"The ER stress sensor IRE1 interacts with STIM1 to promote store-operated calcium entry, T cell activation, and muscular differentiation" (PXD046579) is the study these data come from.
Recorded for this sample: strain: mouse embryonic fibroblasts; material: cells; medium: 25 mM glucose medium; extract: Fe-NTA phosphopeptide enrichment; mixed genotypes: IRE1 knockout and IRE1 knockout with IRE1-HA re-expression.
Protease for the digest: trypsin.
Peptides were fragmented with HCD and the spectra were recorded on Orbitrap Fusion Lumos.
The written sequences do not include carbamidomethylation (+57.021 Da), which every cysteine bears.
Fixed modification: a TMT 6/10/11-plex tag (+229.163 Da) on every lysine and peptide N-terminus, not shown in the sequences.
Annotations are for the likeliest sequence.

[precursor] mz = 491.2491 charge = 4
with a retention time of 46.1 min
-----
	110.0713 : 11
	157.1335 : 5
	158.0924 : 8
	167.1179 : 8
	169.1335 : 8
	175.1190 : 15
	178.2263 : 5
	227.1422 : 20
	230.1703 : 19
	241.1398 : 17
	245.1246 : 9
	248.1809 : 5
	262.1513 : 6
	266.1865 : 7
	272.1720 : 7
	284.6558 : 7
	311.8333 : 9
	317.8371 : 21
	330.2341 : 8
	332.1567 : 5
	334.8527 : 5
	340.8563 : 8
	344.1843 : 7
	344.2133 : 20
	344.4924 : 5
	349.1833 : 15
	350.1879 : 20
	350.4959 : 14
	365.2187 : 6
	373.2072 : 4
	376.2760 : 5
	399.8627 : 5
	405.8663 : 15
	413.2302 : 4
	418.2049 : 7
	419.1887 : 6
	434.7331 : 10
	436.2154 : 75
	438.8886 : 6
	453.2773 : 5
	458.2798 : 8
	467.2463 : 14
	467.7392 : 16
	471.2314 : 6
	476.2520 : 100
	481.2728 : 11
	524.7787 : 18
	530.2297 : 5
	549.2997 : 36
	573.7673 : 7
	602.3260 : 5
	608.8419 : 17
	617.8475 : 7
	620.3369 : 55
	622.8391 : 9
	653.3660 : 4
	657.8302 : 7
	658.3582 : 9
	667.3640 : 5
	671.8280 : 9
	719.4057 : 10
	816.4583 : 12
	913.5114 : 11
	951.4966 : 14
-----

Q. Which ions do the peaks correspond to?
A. 175.1190 = y1 +R | 262.1513 = y2 +S | 349.1833 = y3 +S | 436.2154 = y4 +S | 549.2997 = y5 +L | 620.3369 = y6 +A | 719.4057 = y7 +V | 816.4583 = y8 +P | 913.5114 = y9 +P | 344.2133 = b1 +N | 481.2728 = b2 +H | 241.1398 = b2^2 | 284.6558 = b3^2 +S | 434.7331 = b6^2 +GSR | 350.4959 = b7^3 +T[Phospho] | 573.7673 = b8^2 +P | 671.8280 = b10^2 +PV | 158.0924 = y1-NH3 | 245.1246 = y2-NH3 | 332.1567 = y3-NH3 | 418.2049 = y4-H2O | 419.1887 = y4-NH3 | 602.3260 = y6-H2O | 951.4966 = b7-H3PO4 | 476.2520 = b7-H3PO4^2 | 524.7787 = b8-H3PO4^2 | 622.8391 = b10-H3PO4^2 | 658.3582 = b11-H3PO4^2 | 453.2773 = a2 | 365.2187 = int(PPVA) | 110.0713 = Imm-H | 230.1703 = cleaved tag

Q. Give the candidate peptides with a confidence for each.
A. NHSGSRT[Phospho]PPVALSSSR - 0.90; NHSGS[Phospho]RTPPVALSSSR - 0.05

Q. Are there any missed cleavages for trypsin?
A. 1: after R6.

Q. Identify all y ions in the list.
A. y1, y2, y3, y4, y5, y6, y7, y8 and y9.

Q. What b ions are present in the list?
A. b1, b2, b3, b6, b7, b8 and b10.